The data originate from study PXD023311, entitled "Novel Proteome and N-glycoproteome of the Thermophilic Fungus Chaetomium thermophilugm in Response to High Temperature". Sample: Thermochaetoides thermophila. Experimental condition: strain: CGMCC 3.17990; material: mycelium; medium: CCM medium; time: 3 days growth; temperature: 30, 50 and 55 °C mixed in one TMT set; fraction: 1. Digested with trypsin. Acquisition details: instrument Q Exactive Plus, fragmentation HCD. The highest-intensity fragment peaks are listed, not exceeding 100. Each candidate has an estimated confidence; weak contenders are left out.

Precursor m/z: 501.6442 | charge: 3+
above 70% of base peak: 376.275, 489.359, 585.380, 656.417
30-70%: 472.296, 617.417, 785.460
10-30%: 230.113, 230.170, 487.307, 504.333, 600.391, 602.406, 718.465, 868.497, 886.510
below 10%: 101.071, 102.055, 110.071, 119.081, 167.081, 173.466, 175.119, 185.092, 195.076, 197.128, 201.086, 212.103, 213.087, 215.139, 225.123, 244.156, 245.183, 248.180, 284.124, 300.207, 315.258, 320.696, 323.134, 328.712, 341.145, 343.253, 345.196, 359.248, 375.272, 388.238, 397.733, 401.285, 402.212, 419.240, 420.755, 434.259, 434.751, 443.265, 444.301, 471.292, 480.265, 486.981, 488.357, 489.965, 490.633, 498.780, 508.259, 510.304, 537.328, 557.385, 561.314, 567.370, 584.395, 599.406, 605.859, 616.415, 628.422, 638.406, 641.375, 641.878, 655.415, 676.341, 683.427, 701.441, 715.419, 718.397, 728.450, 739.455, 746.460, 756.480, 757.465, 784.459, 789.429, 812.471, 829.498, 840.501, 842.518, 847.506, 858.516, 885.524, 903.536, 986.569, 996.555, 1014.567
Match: (+229.16)-LELAETQLK(+229.16)
Conf.: 99%
Mods: a TMT 6/10/11-plex tag on the N-terminus and a TMT 6/10/11-plex tag on K9
Theoretical neutral mass: 1501.9121 Da
Precursor error: -0.9 ppm
From protein: Uncharacterized protein (CTHT_0063810, G0SEH9)
Position in protein: 255-263
Species: Chaetomium thermophilum
Precursor neutral mass: 1501.911 Da
Stretches of unproven order: none
Assigned peaks:
101.071 → immonium Q
102.055 → immonium E
201.086 → int(AE)
212.103 → int(TQ-H2O)
230.113 → int(TQ)
230.170 → cleaved tag
245.183 → y2++
315.258 → a1+
343.253 → b1+
359.248 → y1-NH3+
376.275 → y1+
444.301 → a2+
472.296 → b2+
489.359 → y2+
557.385 → a3+
567.370 → b3-H2O+
585.380 → b3+
599.406 → y3-H2O+
600.391 → y3-NH3+
617.417 → y3+
628.422 → a4+
638.406 → b4-H2O+
656.417 → b4+
701.441 → y4-NH3+
718.465 → y4+
757.465 → a5+
785.460 → b5+
829.498 → y5-H2O+
847.506 → y5+
858.516 → a6+
868.497 → b6-H2O+
886.510 → b6+
986.569 → a7+
996.555 → b7-H2O+
1014.567 → b7+